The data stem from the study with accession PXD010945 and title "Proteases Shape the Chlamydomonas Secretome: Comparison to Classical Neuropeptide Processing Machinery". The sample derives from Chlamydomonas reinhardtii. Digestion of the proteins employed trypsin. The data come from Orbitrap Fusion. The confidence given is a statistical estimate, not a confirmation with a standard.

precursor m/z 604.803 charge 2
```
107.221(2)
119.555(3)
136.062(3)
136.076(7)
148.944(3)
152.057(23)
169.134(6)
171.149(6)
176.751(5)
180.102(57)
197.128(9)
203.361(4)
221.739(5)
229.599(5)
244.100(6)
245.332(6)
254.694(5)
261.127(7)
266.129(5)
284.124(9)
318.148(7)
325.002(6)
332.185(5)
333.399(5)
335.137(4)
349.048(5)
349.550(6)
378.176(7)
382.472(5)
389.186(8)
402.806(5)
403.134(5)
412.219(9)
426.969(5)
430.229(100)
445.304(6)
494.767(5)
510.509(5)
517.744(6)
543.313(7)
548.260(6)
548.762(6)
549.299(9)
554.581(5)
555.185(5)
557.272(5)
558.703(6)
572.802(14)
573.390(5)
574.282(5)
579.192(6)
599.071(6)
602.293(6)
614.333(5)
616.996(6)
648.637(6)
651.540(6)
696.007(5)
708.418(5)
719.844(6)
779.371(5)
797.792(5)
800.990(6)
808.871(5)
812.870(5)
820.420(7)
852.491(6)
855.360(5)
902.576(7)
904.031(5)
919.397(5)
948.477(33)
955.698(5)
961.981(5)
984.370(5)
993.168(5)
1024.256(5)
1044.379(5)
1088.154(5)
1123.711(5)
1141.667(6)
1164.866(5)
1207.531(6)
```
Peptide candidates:
  IM(ox)GANYIPGEK | 99%
Formula: C53H85N13O17S; Explained intensity: 36%; Organism: Chlamydomonas reinhardtii; Order not fixed by the main ion series: N5-Y6, P8-K11
Explained peaks:
136.08	Imm-Y
197.13	b2-64
261.13	b2
284.12	int. PGE
318.15	b3
389.19	b4
412.22	y4-18
430.23	y4
543.31	y5
548.26	y10^2
548.76	y10^2+i
572.80	precursor-64^2
602.29	b6-64
779.37	b7
820.42	y7
948.48	y9